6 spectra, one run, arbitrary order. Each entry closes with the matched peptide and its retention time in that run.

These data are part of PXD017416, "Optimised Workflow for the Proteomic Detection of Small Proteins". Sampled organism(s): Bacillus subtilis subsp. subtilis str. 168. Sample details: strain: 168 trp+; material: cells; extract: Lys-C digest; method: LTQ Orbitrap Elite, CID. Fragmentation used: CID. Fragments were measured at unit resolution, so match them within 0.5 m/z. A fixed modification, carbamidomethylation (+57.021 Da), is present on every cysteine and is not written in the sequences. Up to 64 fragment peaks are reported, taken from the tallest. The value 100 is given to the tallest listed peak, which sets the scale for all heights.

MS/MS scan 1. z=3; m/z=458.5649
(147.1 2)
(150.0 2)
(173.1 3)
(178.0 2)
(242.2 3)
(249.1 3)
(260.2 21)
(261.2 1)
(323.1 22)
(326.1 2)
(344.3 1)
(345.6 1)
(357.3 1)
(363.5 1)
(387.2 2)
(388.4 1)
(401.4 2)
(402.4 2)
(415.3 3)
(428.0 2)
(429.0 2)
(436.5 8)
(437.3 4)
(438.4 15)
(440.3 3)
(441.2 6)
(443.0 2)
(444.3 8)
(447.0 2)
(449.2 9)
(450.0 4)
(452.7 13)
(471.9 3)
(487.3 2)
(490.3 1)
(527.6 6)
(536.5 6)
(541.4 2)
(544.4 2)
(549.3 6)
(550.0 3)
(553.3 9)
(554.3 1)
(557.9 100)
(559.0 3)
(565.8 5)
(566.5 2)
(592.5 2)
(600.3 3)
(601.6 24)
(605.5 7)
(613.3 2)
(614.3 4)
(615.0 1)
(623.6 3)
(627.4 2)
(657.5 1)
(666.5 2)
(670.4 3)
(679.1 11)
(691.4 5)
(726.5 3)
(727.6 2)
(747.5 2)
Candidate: (carb)-EASRLFHDDIK
Chance of being right: 90%
Not ruled out: none
Interpreted peaks: 173.1 -> b1+ | 242.2 -> y2-H2O+ | 260.2 -> y2+ | 444.3 -> y7++ | 452.7 -> precursor-H2O+++ | 557.9 -> b9++ | 565.8 -> y9++ | 600.3 -> b5+ | 601.6 -> y10++ | 614.3 -> b10++
Eluted at 65.9 min

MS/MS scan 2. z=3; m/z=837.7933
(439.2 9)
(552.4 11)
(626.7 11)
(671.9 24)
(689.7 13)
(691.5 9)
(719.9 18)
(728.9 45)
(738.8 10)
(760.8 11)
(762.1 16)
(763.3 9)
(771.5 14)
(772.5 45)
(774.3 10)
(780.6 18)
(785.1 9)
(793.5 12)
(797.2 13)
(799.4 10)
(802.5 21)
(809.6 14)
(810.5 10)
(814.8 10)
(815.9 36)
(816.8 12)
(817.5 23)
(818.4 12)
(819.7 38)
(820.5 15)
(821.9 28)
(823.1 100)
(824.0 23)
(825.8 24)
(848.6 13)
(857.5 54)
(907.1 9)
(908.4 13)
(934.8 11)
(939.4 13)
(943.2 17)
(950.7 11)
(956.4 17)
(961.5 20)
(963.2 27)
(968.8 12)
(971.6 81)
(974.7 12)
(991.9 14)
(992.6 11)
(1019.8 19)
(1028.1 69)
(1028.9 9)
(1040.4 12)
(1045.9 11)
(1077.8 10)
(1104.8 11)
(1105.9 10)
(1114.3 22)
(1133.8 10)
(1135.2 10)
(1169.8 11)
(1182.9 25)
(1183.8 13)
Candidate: ELDVLGK(carb)AVSNPDRPFTAIIGGAK
Chance of being right: 90%
Not ruled out: none
Interpreted peaks: 439.2 -> b4-H2O+ or y9++ | 552.4 -> b5-H2O+ | 671.9 -> y13++ | 691.5 -> b13++ | 728.9 -> y14++ | 772.5 -> y15++ | 821.9 -> y16++ | 857.5 -> y17++ | 943.2 -> y18++ | 971.6 -> y19++ | 974.7 -> y10+ | 1028.1 -> y20++ | 1077.8 -> y21++ | 1135.2 -> y22++
Eluted at 144.1 min

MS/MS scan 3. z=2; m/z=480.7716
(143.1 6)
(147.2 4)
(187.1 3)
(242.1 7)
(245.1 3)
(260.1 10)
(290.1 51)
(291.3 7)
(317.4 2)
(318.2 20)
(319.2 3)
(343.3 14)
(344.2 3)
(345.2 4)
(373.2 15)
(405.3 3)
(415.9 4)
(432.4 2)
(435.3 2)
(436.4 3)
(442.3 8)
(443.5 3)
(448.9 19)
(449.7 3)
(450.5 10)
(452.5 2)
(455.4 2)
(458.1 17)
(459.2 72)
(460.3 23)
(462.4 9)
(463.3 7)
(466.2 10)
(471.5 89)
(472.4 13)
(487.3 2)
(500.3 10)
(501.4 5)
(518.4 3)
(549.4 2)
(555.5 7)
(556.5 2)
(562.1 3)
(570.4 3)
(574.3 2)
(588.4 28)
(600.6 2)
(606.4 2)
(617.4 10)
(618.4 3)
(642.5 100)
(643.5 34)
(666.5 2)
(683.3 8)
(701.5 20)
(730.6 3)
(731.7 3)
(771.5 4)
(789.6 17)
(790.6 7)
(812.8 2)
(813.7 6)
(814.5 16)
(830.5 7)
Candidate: (carb)-SELQSLLK
Chance of being right: 90%
Not ruled out: none
Interpreted peaks: 147.2 -> y1+ | 242.1 -> b2-H2O+ | 260.1 -> b2+ | 345.2 -> a3+ | 373.2 -> b3+ | 442.3 -> y4-H2O+ | 443.5 -> y4-H2O+ M+1 | 460.3 -> y4+ | 471.5 -> precursor-H2O++ | 588.4 -> y5+ | 701.5 -> y6+ | 814.5 -> b7+ | 830.5 -> y7+
Eluted at 102.9 min

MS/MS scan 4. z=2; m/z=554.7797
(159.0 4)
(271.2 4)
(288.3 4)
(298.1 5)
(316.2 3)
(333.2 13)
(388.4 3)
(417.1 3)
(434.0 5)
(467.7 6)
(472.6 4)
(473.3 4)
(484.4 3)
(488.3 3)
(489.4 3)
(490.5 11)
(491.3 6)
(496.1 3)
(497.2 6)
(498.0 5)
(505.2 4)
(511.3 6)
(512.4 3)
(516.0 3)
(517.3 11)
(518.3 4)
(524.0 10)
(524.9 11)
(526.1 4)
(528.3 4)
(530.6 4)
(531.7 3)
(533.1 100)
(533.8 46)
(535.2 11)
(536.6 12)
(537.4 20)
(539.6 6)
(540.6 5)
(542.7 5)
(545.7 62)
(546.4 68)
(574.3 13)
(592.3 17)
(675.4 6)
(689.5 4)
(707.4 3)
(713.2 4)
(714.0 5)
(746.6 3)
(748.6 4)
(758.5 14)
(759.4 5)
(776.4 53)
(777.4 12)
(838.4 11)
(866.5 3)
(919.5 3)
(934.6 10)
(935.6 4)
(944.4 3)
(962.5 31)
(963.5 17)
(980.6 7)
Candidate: (carb)-ARYTGPSWK
Chance of being right: 85%
Not ruled out: none
Interpreted peaks: 159.0 -> W immonium | 271.2 -> b2+ | 316.2 -> y2-NH3+ | 333.2 -> y2+ | 417.1 -> b3-NH3+ | 517.3 -> y4+ | 535.2 -> b4+ | 545.7 -> precursor-H2O++ | 574.3 -> y5+ | 592.3 -> b5+ | 675.4 -> y6+ | 689.5 -> b6+ | 758.5 -> b7-H2O+ | 776.4 -> b7+ | 777.4 -> b7+ M+1 | 838.4 -> y7+ | 944.4 -> b8-H2O+ | 962.5 -> b8+ | 963.5 -> b8+ M+1
Eluted at 45.9 min

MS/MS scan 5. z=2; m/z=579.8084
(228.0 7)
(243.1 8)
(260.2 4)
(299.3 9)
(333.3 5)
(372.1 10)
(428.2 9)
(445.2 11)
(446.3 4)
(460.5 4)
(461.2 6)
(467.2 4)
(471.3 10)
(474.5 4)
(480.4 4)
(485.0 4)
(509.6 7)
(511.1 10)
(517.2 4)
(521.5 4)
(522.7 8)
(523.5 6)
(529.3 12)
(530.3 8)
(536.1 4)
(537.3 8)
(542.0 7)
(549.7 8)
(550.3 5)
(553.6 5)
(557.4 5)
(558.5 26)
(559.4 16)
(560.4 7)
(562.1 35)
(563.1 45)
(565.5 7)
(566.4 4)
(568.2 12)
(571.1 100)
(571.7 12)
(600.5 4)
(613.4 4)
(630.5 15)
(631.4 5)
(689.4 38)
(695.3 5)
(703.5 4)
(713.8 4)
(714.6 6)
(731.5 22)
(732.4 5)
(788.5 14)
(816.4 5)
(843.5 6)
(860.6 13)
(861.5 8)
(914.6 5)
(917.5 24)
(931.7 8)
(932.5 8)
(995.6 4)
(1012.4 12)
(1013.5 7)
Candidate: (carb)-AIAETANGQIK
Chance of being right: 85%
Not ruled out: none
Interpreted peaks: 260.2 -> y2+ | 299.3 -> b3+ | 428.2 -> b4+ | 445.2 -> y4+ | 446.3 -> y4+ M+1 | 522.7 -> y10++ | 529.3 -> b5+ | 571.1 -> precursor-H2O++ | 600.5 -> b6+ | 613.4 -> y6-NH3+ | 630.5 -> y6+ | 631.4 -> y6+ M+1 | 731.5 -> y7+ | 732.4 -> y7+ M+1 | 843.5 -> y8-NH3+ | 860.6 -> y8+ | 861.5 -> y8+ M+1 | 914.6 -> y9-NH3+ | 931.7 -> y9+ | 995.6 -> b10-NH3+ | 1012.4 -> b10+ | 1013.5 -> b10+ M+1
Eluted at 57.5 min

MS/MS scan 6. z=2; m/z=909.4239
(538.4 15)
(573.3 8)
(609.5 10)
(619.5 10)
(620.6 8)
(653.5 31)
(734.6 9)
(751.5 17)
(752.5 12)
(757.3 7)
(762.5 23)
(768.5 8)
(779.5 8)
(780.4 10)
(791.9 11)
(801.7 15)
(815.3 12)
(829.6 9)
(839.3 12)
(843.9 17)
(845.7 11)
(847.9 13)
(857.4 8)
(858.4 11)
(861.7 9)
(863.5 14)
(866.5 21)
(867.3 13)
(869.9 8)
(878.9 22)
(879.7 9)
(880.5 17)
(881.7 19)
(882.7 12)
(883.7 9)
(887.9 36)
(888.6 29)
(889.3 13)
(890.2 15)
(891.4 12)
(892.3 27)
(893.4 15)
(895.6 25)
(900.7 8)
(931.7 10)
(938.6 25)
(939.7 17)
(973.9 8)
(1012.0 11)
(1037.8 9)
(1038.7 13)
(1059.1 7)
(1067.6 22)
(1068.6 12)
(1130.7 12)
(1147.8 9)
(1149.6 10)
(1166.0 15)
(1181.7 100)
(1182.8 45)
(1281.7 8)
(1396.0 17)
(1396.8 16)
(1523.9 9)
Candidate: MYQTINEWVDYIDK
Chance of being right: 99%
Not ruled out: none
Interpreted peaks: 538.4 -> y4+ | 609.5 -> a5+ | 619.5 -> b5-H2O+ | 653.5 -> y5+ | 751.5 -> b6+ | 752.5 -> y6+ | 762.5 -> y12++ | 863.5 -> b7-NH3+ | 880.5 -> b7+ | 900.7 -> precursor-H2O++ | 938.6 -> y7+ | 939.7 -> y7+ M+1 | 1067.6 -> y8+ | 1068.6 -> y8+ M+1 | 1181.7 -> y9+ | 1182.8 -> y9+ M+1 | 1523.9 -> y12+
Eluted at 136.8 min